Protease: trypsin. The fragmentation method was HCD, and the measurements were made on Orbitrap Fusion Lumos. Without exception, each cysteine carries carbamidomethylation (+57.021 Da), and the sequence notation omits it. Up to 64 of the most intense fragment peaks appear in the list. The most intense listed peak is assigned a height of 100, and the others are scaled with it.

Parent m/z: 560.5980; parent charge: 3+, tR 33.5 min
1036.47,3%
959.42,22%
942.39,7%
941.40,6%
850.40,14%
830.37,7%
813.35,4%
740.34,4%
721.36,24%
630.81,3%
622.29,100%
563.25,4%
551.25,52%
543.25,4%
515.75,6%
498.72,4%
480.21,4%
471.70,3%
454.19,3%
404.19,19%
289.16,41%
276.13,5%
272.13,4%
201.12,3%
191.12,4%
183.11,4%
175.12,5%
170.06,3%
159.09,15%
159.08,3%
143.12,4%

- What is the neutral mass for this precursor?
  The m/z less the proton mass (1.00728), all multiplied by 3, is 1678.772 Da.

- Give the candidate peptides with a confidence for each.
  * WTK(gg)NGEEVAFDNR	0.99

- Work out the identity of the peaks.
  622.29 y5, 551.25 y4, 289.16 y2, 721.36 y6, 959.42 b7, 404.19 y3, 159.09 immonium W, 850.40 y7, 942.39 b7-17, 830.37 b6, 941.40 b7-18, 175.12 y1, 276.13 y4^2, 813.35 b6-17, 480.21 b7^2, 272.13 y2-17, 543.25 int. K(gg)NGE, 1036.47 y9, 471.70 b7-17^2

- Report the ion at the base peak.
  m/z 622.29 is assigned as y5, that is, the last 5 residues (AFDNR), charge 1+.

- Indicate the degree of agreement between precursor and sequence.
  The error is +1.3 ppm relative to the theoretical m/z of 560.5973.

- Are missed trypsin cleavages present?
  None were missed.